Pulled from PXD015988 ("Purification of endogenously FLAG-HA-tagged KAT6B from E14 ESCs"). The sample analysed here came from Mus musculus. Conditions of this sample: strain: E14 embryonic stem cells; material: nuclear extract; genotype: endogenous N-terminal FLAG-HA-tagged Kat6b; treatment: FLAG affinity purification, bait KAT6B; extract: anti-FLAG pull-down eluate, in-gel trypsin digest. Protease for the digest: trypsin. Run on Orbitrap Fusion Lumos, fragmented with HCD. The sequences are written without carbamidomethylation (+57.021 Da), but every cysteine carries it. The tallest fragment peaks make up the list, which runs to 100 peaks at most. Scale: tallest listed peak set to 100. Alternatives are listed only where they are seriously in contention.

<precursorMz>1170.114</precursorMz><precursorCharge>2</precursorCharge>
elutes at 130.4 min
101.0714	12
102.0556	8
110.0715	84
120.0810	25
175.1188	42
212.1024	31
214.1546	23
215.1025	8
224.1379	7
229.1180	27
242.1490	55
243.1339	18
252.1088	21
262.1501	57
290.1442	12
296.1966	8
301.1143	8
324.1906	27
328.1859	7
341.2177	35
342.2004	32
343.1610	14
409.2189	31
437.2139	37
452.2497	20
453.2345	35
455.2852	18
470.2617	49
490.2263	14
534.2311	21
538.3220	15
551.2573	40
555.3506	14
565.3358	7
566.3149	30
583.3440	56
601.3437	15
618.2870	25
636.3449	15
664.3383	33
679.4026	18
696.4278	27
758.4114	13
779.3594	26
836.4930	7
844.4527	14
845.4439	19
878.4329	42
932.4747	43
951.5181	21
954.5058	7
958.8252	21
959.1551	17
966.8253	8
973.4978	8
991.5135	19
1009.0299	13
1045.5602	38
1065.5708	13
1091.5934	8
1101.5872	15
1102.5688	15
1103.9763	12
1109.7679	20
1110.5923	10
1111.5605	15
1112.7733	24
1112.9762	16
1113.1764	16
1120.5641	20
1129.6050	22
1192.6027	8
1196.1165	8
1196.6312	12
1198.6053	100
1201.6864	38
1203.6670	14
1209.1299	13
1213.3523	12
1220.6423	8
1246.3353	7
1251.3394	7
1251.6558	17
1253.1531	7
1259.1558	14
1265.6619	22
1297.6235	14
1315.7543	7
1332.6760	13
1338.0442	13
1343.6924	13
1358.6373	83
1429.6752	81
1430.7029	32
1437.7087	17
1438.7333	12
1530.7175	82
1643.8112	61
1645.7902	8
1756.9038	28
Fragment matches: y1 (175.12), y2 (290.14), y4 (490.23), y5 (618.29), y7 (844.45), y8 (973.50), y10 (1198.61), y11 (1358.64), y12 (1429.68), y13 (1530.72), y14 (1643.81), y15 (1756.90), b2 (242.15), b3 (341.22), b4 (470.26), b5 (583.34), b6 (696.43), b2-H2O (224.14), b3-NH3 (324.19), b4-H2O (452.25), b4-NH3 (453.23), b5-H2O (565.34), b5-NH3 (566.31), b6-NH3 (679.40), a1 (101.07), a2 (214.15), a5 (555.35), int VE (229.12), int EI (243.13), int LVE (342.20), int LVEI (455.29), immonium E (102.06)
Proposed sequence: QLVEIILTACPQELIQAEDR (confidence 99%)
Modifications: only the fixed ones
Elemental formula: C101H171N27O34S
Theoretical neutral mass: 2338.2202 Da
Matched intensity: 45%
Bond coverage: 15 of 19
Taxon: Mus musculus
Neutral mass: 2338.213 Da